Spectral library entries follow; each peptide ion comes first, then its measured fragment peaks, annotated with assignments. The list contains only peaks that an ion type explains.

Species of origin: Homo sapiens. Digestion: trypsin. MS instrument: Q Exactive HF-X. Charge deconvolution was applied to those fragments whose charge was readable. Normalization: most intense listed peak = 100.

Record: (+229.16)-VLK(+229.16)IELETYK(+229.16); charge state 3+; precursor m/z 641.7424
230.170  100 "whole tag" | 442.322  66 "b(2)" | 376.275  34 "y(1)" | 1041.707  24 "b(5)" | 1283.835  18 "b(7)" | 799.580  13 "b(3)" |
1594.982  13 "y(9)" | 329.238  12 "b(1)" | 1384.884  10 "b(8)" | 414.328  9 "a(2)" | 1011.559  9 "y(6)" | 912.664  8 "b(4)" |
539.340  8 "y(2)" | 1124.644  7 "y(7)" | 136.076  7 "imm. Y" | 301.243  7 "a(1)" | 769.430  7 "y(4)" | 1013.714  7 "a(5)" |
882.514  7 "y(5)" | 1481.897  6 "y(8)"
Confidence in the match: confident, 99%

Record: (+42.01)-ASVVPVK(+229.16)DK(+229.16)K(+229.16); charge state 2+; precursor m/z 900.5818
1401.940  100 "y(6)" | 1800.155  100 "precursor" | 300.155  31 "b(3)" | 733.534  29 "y(2)" | 282.145  25 "b(3)-H2O" | 230.170  20 "whole tag" |
1501.007  16 "y(7)" | 272.160  8 "a(3)" | 1205.819  8 "y(4)" | 1067.630  8 "b(8)" | 1687.107  7 "y(9)" | 201.087  7 "b(2)" |
669.414  6 "PVK(+229.16)D internal" | 848.560  5 "y(3)" | 399.224  4 "b(4)" | 376.276  4 "y(1)" | 1304.882  3 "y(5)" | 891.576  2 "precursor-H2O++" |
800.540  2 "y(8)++"
Confidence in the match: confident, 99%

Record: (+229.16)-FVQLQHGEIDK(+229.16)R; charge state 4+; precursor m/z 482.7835
110.071  100 "imm. H" | 230.170  100 "whole tag" | 532.377  67 "y(2)" | 377.238  51 "b(1)" | 476.307  49 "b(2)" | 175.119  43 "y(1)" |
604.365  43 "b(3)" | 101.071  24 "imm. Q" | 946.551  22 "y(6)" | 120.081  20 "imm. F" | 1083.611  16 "y(7)" | 349.243  12 "a(1)" |
717.450  10 "b(4)" | 158.092  9 "y(1)-NH3" | 448.312  9 "a(2)" | 1194.643  9 "y(8)-NH3" | 195.088  8 "HG internal" | 112.087  7 "imm. R-NH3" |
306.119  6 "HGE-H2O internal" | 576.371  6 "a(3)" | 515.351  5 "y(2)-NH3" | 102.055  5 "imm. E" | 324.130  5 "HGE internal" | 845.507  5 "b(5)"
Confidence in the match: confident, 99%